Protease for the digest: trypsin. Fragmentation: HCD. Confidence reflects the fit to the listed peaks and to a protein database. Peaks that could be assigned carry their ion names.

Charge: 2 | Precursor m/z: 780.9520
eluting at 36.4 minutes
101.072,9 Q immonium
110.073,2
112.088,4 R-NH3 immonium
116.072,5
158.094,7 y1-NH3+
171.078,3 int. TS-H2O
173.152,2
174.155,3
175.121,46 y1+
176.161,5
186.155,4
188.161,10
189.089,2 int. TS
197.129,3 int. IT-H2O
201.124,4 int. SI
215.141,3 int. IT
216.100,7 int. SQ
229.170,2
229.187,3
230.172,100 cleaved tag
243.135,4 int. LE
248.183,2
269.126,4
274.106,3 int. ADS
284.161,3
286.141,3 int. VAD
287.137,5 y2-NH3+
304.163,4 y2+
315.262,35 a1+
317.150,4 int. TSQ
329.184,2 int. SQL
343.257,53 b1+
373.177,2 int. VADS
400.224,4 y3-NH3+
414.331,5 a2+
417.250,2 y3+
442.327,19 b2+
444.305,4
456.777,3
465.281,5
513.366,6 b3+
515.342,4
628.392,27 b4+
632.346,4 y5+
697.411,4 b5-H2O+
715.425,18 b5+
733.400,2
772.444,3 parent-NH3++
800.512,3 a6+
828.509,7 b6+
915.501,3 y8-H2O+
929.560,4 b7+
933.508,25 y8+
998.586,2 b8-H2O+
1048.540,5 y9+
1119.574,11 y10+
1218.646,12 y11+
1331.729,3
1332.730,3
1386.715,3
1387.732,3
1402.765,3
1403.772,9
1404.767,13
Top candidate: (tmt)-LVADSITSQLER
Certainty: 99%
Other candidates: none
Mods: a TMT 6/10/11-plex tag on the N-terminus; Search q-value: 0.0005; Neutral mass: 1559.889 Da